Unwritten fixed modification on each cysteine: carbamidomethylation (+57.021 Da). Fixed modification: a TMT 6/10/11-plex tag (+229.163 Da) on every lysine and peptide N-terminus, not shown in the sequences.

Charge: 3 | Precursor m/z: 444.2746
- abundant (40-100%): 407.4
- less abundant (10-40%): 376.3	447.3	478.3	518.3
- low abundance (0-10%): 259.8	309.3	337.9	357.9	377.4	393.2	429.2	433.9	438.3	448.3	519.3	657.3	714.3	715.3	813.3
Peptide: DALGAGVAAK, 0.99
Formula: C53[13C]8H105N13[15N]2O17 | Calculated monoisotopic mass: 1329.8022 Da | Backbone bonds with an ion: 5 of 9 | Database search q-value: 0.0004 | Taxon: Mus musculus | Neutral mass: 1329.802 Da | Residues the ladder does not order: D1-A5
What each peak is:
259.8  y3++
357.9  b6++
376.3  y1
377.4  y1 iso1
407.4  b7++
429.2  y2-H2O
438.3  prec-H2O+++
447.3  y2
448.3  y2 iso1
478.3  b9++
518.3  y3
519.3  y3 iso1
657.3  b5
714.3  b6
715.3  b6 iso1
813.3  b7

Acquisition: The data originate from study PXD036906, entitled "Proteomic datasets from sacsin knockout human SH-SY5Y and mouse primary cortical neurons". Sample from Mus musculus. Peptides were produced with trypsin as the protease. Fragmentation used: CID. Fragments were measured at unit resolution, so match them within 0.5 m/z.